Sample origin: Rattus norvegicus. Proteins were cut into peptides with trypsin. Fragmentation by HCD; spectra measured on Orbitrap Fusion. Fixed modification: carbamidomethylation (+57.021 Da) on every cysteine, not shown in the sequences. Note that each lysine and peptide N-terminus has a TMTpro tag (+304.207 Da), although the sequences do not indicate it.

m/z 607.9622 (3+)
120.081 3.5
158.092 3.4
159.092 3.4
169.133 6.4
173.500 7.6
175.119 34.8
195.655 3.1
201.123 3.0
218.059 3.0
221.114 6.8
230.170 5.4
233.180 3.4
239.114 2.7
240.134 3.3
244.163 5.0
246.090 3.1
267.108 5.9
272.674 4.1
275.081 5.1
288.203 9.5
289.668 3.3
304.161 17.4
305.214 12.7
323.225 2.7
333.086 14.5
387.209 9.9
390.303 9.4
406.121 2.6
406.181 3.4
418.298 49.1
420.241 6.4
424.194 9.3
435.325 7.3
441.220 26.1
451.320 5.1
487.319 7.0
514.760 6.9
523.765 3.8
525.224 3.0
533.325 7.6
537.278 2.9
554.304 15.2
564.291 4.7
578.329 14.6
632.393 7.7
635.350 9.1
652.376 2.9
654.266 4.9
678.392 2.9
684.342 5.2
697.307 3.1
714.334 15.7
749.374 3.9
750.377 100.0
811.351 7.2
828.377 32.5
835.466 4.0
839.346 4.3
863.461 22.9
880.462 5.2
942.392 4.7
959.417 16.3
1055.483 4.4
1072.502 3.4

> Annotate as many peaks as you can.
  175.119 y1 +R
  304.161 y2 +E
  441.220 y3 +H
  221.114 y3++
  554.304 y4 +L
  714.334 y5 +C
  828.377 y6 +N
  959.417 y7 +M
  1072.502 y8 +L
  418.298 b1 +L
  578.329 b2 +C
  635.350 b3 +G
  750.377 b4 +D
  863.461 b5 +L
  158.092 y1-NH3
  424.194 y3-NH3
  537.278 y4-NH3
  697.307 y5-NH3
  811.351 y6-NH3
  406.181 y6-NH3++
  942.392 y7-NH3
  1055.483 y8-NH3
  390.303 a1
  835.466 a5
  218.059 int(CG)
  239.114 int(HE-CO)
  246.090 int(MN)
  267.108 int(HE)
  275.081 int(NC)
  333.086 int(CGD)
  406.121 int(MNC)
  525.224 int(NCLH)
  305.214 intact tag

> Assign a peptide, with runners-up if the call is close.
LCGDLMNCLHER (confidence 99%)

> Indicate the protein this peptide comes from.
Protein kinase C and casein kinase substrate in neurons 2 protein (Pacsin2, Q9QY17), residues 37 to 48.

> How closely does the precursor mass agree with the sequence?
Theory gives m/z 607.9625; the error is then -0.5 ppm.

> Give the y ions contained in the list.
y1, y2, y3, y4, y5, y6, y7 and y8.

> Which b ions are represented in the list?
b1, b2, b3, b4 and b5.